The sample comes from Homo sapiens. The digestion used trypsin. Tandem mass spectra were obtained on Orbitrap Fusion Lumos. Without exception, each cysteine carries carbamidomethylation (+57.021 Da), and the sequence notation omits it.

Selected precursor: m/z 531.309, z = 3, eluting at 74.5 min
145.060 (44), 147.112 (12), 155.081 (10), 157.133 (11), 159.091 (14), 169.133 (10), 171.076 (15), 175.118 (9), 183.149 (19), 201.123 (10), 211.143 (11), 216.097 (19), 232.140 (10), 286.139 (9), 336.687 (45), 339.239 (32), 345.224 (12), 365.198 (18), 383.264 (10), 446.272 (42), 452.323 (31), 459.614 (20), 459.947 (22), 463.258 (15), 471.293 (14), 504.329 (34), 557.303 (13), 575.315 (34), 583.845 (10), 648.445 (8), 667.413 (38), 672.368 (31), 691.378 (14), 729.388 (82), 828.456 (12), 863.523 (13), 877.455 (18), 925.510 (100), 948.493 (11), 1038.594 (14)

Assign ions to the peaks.
y(9) 925.510, y(7) 729.388, y(6) 2+ 336.687, b(2) 145.060, y(4) 446.272, b(7) 667.413, y(5) 575.315, int PIK 339.239, y(6) 672.368, int PIKI 452.323, y(13) 3+ 13C 459.947, y(13) 3+ 459.614, b(3) 216.097, int PI-CO 183.149, y(7) 2+ 365.198, y(9) 2+ 463.258, y(10) 1038.594, y(5)-H2O 557.303, y(3) 345.224, y(8) 828.456, int PI 211.143, y(11) 2+ 583.845, y(2) 232.140, int GP 155.081, y(1) 175.118, int PIKIPV 648.445

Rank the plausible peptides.
SGAPIKIPVGPETLGR, very strong, 99%